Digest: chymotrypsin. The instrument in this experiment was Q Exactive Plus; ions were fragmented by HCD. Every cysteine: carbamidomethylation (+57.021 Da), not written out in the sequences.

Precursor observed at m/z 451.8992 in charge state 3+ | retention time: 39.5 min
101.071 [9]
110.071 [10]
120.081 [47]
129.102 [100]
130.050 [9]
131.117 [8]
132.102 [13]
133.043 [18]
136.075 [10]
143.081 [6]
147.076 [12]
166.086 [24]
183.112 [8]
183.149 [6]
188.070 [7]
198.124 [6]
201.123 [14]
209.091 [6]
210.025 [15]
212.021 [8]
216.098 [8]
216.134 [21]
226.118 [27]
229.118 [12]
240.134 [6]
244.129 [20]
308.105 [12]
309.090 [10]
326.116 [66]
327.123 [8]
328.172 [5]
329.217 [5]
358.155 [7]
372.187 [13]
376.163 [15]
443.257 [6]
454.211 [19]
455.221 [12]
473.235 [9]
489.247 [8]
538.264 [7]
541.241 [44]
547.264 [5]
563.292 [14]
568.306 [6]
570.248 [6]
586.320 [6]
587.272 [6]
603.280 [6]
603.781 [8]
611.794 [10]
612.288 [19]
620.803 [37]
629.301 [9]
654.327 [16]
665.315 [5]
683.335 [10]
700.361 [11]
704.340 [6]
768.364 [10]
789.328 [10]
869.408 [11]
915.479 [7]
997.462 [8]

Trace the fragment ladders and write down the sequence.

The neutral mass calculated from the precursor m/z 451.8992 and charge 3+ is 1352.676 Da.

y series, C-terminal residue first, counted from water plus a proton (19.018):
y1 166.086: +147.068 = F
y2 326.116: +160.030 = C(+57.02)
y3 454.211: +128.095 = K
y4 541.241: +87.030 = S
y5 654.327: +113.086 = L/I
y6 768.364: +114.037 = N
y7 869.408: +101.044 = T
Delta mass, final y ion to intact peptide (MH+): 484.28 = a gap (residues unknown)

The b series is read from the N-terminus and starts from a proton (1.007):
b2 229.118: +228.111 = a gap that could be D + L/I, or E + V, or M + P
b ion 586.320: +357.202 = a gap (residues unknown)
b ion 700.361: +114.041 = N

Given the precursor mass, the b ion at 229.118 and the y ion at 869.408 break bonds that are 256.16 apart: a gap that could be K + Q

Combined: <gap 228.111><gap 256.16>TNLSKCF. These steps give only the mass of each gap. I and L are not distinguished.

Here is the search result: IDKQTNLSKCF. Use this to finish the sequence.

228.111: ID, 228.111 by calculation
256.16: KQ, 256.154 by calculation
Peptide mass: 1352.676 Da (calculated).

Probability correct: 99%
Peak labels:
326.116	y2
120.081	imm. F
541.241	y4
620.803	y10++
166.086	y1
216.134	SK internal
244.129	DK internal
454.211	y3
612.288	y10-NH3++
133.043	imm. C(cam)
654.327	y5
376.163	SKC internal
201.123	a2
563.292	y9++
372.187	DKQ internal
308.105	y2-H2O
229.118	b2
700.361	b6
869.408	y7
611.794	y10-H2O++
768.364	y6
683.335	b6-NH3
101.071	imm. Q
473.235	DKQT internal
489.247	LSKC internal
216.098	TN internal
358.155	SKC-H2O internal
568.306	b5-H2O
443.257	NLSK internal
198.124	SK-H2O internal
586.320	b5
329.217	a3